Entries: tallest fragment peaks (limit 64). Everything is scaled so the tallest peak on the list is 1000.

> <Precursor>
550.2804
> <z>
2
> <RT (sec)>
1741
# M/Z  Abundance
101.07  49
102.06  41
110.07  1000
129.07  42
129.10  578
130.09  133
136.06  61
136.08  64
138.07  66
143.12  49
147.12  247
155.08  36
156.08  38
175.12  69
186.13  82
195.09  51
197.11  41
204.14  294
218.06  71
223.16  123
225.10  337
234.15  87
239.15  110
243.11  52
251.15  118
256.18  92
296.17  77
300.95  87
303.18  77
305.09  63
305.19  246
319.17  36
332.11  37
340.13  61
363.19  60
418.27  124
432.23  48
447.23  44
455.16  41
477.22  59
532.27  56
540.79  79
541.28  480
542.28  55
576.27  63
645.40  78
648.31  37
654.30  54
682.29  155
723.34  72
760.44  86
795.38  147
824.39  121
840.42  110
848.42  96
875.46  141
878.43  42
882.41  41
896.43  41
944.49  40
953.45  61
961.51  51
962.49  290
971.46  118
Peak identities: 147.12 y1, 204.14 y2, 305.19 y3, 418.27 y4, 645.40 y7, 760.44 y8, 875.46 y9, 962.49 y10, 225.10 b2, 340.13 b3, 455.16 b4, 682.29 b7, 795.38 b8, 896.43 b9, 953.45 b10, 129.10 y1-H2O, 130.09 y1-NH3, 186.13 y2-H2O, 944.49 y10-H2O, 197.11 a2, 101.07 AG-CO internal, 129.07 AG internal, 110.07 immonium H
Rank 1: HSN(deam)DAGVLTGK - very strong
Calculated monoisotopic mass: 1098.5306 Da; Error: +14.3 ppm; Cleavages seen: 8 of 10; Precursor neutral mass: 1098.546 Da; Residues whose order the peaks leave open: A5-V7

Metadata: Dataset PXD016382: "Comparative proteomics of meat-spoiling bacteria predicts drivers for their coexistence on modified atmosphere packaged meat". Sample details: material: bacterial cells; medium: meat simulation medium; time: exponential growth phase. Proteins were digested with trypsin. Peptides were fragmented with HCD and the spectra were recorded on Q Exactive HF-X.